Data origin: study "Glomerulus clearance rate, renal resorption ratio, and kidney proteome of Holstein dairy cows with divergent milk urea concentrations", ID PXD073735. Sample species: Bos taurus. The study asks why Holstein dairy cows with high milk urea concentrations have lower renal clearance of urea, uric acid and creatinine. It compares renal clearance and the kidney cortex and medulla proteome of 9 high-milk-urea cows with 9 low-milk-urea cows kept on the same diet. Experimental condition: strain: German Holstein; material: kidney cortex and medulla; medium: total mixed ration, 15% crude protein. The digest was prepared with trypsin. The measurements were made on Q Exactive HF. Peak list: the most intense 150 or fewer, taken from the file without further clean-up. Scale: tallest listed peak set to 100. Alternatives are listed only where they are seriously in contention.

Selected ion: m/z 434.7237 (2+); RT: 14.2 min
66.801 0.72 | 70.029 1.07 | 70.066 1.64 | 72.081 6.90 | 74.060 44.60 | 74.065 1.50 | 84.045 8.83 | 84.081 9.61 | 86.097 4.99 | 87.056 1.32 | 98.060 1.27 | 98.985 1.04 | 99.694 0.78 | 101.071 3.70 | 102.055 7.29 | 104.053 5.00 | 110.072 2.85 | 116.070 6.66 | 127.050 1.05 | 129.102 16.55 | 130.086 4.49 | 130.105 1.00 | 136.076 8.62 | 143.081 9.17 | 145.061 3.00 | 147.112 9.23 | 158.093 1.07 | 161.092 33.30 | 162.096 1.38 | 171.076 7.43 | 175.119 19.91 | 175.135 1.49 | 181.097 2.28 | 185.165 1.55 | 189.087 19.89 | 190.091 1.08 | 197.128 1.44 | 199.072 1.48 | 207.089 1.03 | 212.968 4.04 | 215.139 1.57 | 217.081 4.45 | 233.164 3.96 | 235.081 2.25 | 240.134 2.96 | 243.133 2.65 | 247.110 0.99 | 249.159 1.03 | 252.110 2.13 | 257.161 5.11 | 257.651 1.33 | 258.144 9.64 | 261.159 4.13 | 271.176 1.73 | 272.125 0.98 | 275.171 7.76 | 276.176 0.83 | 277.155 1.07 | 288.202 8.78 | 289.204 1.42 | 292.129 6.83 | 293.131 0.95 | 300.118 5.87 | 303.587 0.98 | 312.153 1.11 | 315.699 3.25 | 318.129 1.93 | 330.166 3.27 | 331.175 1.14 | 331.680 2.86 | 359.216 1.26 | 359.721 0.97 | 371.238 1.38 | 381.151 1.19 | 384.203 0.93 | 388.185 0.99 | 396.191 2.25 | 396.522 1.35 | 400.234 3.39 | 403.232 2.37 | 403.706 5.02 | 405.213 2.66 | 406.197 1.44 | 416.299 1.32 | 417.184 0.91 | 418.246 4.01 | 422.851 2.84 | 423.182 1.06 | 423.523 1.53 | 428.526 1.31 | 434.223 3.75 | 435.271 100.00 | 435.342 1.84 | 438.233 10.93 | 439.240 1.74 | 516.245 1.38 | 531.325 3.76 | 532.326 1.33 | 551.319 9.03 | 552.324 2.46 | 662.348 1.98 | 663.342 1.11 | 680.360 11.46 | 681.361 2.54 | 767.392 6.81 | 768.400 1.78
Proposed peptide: TSELYQK [secure, 99%]
Monoisotopic mass: 867.4338 Da
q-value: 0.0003
Protein: Putative phospholipase B-like 2 (PLBD2, Q2KIY5)
Measured neutral mass: 867.433 Da
Order taken from the database: none
Assignments: 74.060 -> a1, 84.045 -> imm(E-H2O), 84.081 -> imm(K-NH3), 86.097 -> imm(L/I), 101.071 -> imm(Q), 102.055 -> imm(E), 129.102 -> y1-H2O, 130.086 -> y1-NH3, 130.105 -> y1-H2O iso1, 136.076 -> imm(Y), 147.112 -> y1, 161.092 -> a2, 162.096 -> a2 iso1, 171.076 -> b2-H2O, 189.087 -> b2, 190.091 -> b2 iso1, 199.072 -> SE-H2O internal, 215.139 -> EL-CO internal, 217.081 -> SE internal, 243.133 -> EL internal, 249.159 -> LY-CO internal, 257.161 -> y2-H2O, 258.144 -> y2-NH3, 275.171 -> y2, 276.176 -> y2 iso1, 277.155 -> LY internal, 292.129 -> YQ internal, 293.131 -> YQ internal iso1, 300.118 -> b3-H2O, 312.153 -> SEL-H2O internal, 318.129 -> b3, 330.166 -> SEL internal, 331.680 -> y5-H2O²⁺, 384.203 -> y6²⁺, 388.185 -> ELY-H2O internal, 405.213 -> LYQ internal, 406.197 -> ELY internal, 438.233 -> y3, 439.240 -> y3 iso1, 551.319 -> y4, 552.324 -> y4 iso1, 662.348 -> y5-H2O, 680.360 -> y5, 681.361 -> y5 iso1, 767.392 -> y6, 768.400 -> y6 iso1